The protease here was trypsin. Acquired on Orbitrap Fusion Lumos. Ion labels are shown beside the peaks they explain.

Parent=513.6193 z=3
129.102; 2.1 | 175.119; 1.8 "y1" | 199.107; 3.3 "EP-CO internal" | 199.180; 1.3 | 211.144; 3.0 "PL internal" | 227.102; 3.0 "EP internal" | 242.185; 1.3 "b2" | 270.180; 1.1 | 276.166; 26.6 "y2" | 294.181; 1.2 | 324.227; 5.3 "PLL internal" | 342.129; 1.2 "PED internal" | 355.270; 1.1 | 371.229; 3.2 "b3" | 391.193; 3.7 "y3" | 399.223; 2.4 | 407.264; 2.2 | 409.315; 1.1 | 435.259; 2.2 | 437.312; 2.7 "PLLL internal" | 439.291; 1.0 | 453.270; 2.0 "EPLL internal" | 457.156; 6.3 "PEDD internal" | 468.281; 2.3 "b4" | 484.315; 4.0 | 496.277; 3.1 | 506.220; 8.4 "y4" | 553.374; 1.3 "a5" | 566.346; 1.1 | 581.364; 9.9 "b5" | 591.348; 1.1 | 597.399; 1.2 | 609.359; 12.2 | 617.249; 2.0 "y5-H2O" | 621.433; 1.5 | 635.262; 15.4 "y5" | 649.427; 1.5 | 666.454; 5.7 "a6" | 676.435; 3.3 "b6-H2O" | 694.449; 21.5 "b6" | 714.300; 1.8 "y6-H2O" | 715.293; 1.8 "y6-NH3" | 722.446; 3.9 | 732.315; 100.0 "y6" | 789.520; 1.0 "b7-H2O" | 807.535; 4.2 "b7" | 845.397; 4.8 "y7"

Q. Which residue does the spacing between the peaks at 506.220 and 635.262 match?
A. The separation is 129.042, consistent with glutamate (E) at residue mass 129.043.

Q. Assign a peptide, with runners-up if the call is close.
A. IKEPLLLPEDDTR - very high, 99%

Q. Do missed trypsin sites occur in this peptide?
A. Yes, 1: after K2.

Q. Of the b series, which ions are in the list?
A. b2, b3, b4, b5, b6 and b7.